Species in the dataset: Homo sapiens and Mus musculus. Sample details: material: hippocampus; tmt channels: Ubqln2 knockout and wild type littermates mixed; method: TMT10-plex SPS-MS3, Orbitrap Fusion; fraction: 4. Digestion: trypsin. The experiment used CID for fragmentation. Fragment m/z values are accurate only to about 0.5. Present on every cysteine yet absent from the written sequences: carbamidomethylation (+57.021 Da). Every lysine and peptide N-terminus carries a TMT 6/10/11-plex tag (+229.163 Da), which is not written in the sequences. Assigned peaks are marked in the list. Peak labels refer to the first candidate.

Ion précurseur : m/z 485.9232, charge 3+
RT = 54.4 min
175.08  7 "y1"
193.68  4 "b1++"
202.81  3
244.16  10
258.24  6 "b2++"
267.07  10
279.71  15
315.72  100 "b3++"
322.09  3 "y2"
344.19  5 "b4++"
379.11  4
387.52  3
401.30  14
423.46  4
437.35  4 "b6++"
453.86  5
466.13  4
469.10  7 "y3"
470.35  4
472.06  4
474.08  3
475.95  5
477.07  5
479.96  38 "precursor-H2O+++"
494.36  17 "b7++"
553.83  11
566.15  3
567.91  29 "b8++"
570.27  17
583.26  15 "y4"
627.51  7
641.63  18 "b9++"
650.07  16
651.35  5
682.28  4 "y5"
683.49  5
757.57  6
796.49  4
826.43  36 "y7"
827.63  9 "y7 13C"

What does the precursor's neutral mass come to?
In daltons, 1454.748, from (m/z − 1.00728) × 3.

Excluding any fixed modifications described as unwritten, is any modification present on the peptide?
No modifications to list.

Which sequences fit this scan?
1. REDGSVNFFR (99%)

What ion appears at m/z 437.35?
Peak m/z 437.35 -> b6++: the first 6 residues (REDGSV), charge 2+.